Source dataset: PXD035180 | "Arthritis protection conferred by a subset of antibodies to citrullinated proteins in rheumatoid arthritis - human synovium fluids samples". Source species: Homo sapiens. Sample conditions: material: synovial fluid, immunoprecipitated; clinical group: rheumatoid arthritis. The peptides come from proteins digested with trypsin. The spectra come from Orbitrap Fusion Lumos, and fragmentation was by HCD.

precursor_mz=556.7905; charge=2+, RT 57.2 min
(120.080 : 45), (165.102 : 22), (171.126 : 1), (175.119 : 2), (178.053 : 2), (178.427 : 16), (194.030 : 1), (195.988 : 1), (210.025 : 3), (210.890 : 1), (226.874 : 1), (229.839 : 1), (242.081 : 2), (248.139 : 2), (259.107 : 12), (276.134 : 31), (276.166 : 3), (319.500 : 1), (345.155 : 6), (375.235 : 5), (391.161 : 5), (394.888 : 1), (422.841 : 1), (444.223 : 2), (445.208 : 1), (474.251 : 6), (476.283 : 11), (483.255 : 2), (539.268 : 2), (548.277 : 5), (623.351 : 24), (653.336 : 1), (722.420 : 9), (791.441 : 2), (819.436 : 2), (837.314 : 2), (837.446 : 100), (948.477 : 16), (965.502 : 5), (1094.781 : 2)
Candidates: {"FQS[+27.9949]VFTVTR": "90%"}
PTMs: formylation on S3
Formula: C51H77N13O15
Monoisotopic mass: 1111.5662 Da
Precursor mass error: +0.2 ppm
Matched intensity: 79%
Backbone bonds with an ion: 8 of 8
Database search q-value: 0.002
From protein: Complement C1q subcomponent subunit C (C1QC, P02747)
Residues: 118-126
Organism: Homo sapiens
Residues the ladder does not order: none
Peak identities:
(120.080 : 45) "imm. F", (165.102 : 22) "?", (171.126 : 1) "?", (175.119 : 2) "y1", (178.053 : 2) "?", (178.427 : 16) "?", (194.030 : 1) "?", (195.988 : 1) "?", (210.025 : 3) "?", (210.890 : 1) "?", (226.874 : 1) "?", (229.839 : 1) "?", (242.081 : 2) "?", (248.139 : 2) "a2", (259.107 : 12) "b2-NH3", (276.134 : 31) "b2", (276.166 : 3) "y2", (319.500 : 1) "?", (345.155 : 6) "?", (375.235 : 5) "y3", (391.161 : 5) "b3", (394.888 : 1) "?", (422.841 : 1) "?", (444.223 : 2) "?", (445.208 : 1) "?", (474.251 : 6) "y8-H2O++", (476.283 : 11) "y4", (483.255 : 2) "y8++", (539.268 : 2) "?", (548.277 : 5) "parent-NH3++", (623.351 : 24) "y5", (653.336 : 1) "?", (722.420 : 9) "y6", (791.441 : 2) "?", (819.436 : 2) "y7-H2O", (837.314 : 2) "?", (837.446 : 100) "y7", (948.477 : 16) "y8-NH3", (965.502 : 5) "y8", (1094.781 : 2) "?"